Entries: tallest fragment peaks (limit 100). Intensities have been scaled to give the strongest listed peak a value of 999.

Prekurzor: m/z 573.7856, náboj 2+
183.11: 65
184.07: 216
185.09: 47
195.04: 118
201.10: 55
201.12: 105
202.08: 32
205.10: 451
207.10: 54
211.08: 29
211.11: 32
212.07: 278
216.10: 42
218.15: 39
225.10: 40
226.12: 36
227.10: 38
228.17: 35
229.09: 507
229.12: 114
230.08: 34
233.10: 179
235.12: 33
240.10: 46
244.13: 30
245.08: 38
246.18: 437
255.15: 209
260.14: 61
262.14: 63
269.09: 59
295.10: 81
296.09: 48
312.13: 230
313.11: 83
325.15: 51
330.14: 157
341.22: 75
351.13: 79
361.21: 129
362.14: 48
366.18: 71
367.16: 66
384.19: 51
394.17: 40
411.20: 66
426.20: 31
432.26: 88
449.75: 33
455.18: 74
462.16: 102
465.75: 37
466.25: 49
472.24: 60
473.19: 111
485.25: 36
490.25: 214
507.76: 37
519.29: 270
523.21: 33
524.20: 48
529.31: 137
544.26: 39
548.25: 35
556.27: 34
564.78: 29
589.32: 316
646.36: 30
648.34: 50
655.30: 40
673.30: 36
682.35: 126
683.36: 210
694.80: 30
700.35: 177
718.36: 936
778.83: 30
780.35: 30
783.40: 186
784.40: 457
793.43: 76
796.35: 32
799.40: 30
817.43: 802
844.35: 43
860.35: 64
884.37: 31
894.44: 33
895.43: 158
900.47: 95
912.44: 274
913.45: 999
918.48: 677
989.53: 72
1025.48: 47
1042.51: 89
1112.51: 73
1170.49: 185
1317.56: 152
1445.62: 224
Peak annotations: y2 +VK 246.18, y3 +D 361.21, y4 +E 490.25, y5 +V 589.32, y6 +E 718.36, y7 +V 817.43, y8 +T 918.48, b2 +NN 229.09, b3 +T 330.14, y2-H2O 228.17, y4-H2O 472.24, y6-H2O 700.35, y8-H2O 900.47, y9-H2O²⁺ 507.76, b2-H2O 211.08, b2-NH3 212.07, b3-H2O 312.13, b3-NH3 313.11, b4-H2O 411.20, b8-NH3 884.37, a2 201.10, precursor-H2O²⁺ 564.78, internal TV-H2O 183.11, internal TV 201.12, internal VE-H2O 211.11, internal NT 216.10, internal VE 229.12, internal ED 245.08, internal EVED 473.19
Peptide call: NNTVEVEDVK
Assignment confidence: 99%
Mods: none
Theoretical neutral mass: 1145.5564 Da
Backbone bonds with an ion: 7 of 9
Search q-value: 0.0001
Source protein: RuvB-like protein 2 (RVB2, Q12464)
Protein positions: 415-424

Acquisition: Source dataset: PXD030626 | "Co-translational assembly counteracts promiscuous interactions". Species of origin: Saccharomyces cerevisiae. Protease: trypsin. Which instrument? Orbitrap Fusion Lumos. Where isotope peaks gave a fragment's charge, it was converted to its singly charged m/z.